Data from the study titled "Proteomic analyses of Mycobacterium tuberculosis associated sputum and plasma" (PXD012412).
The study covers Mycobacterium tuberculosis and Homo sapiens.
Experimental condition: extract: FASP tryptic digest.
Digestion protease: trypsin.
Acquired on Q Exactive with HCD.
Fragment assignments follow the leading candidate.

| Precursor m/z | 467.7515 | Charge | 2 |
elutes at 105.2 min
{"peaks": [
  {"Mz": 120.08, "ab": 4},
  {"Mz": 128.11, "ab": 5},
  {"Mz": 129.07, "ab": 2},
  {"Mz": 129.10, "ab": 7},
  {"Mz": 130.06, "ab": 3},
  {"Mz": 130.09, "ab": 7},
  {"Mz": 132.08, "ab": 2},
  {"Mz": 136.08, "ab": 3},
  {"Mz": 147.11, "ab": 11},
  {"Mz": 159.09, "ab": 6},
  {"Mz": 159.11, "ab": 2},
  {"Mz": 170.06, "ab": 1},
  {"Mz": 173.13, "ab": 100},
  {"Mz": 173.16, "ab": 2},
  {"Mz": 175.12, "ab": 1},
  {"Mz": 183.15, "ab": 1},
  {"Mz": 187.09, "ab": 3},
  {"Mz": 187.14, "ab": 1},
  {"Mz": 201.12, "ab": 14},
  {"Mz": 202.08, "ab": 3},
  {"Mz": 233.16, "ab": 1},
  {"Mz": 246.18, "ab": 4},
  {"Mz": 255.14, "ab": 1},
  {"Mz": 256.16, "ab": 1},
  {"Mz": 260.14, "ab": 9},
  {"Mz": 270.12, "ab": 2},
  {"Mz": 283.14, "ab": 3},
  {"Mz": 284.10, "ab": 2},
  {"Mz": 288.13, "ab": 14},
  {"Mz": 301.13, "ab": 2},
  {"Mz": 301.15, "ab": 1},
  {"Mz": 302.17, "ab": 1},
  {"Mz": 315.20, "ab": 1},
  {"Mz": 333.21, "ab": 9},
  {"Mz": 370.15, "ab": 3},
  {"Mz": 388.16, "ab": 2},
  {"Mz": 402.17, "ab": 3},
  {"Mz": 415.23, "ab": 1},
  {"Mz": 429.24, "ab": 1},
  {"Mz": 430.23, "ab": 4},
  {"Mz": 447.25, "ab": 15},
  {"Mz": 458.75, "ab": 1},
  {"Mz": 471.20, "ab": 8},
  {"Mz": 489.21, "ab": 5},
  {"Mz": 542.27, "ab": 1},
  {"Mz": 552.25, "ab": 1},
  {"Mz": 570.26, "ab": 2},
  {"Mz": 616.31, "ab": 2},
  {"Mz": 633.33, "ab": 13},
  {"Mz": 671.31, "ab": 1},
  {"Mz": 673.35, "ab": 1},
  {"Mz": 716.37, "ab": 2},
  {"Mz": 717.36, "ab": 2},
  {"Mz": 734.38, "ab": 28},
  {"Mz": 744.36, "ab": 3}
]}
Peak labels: y_1 +K = 147.11, y_2 +V = 246.18, y_3 +S = 333.21, y_4 +N = 447.25, y_5 +W = 633.33, y_6 +T = 734.38, b_2 +SL = 201.12, b_3 +T = 302.17, y_1-H2O = 129.10, y_1-NH3 = 130.09, y_3-H2O = 315.20, y_4-H2O = 429.24, y_4-NH3 = 430.23, y_5-NH3 = 616.31, y_6-H2O = 716.37, y_6-NH3 = 717.36, y_7-H2O++ = 415.23, b_6-H2O = 671.31, a_2 = 173.13, precursor-H2O++ = 458.75, internal NS = 202.08, internal TW-CO = 260.14, internal TW-H2O = 270.12, internal TW = 288.13, internal WN = 301.13, internal WNS-H2O = 370.15, internal WNS = 388.16, internal TWN = 402.17, internal TWNS = 489.21, imm. W = 159.09
Best candidate: SLTWNSVK - 99%
Modifications: none
Formula: C42H67N11O13
Theoretical neutral mass: 933.4920 Da
Precursor error: -3.8 ppm
Bonds covered: 6 of 7
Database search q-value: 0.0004
Protein: Lactotransferrin (LTF, P02788)
Position in protein: 466-473
Protein's organism: Homo sapiens
Termini: one end was not made by the enzyme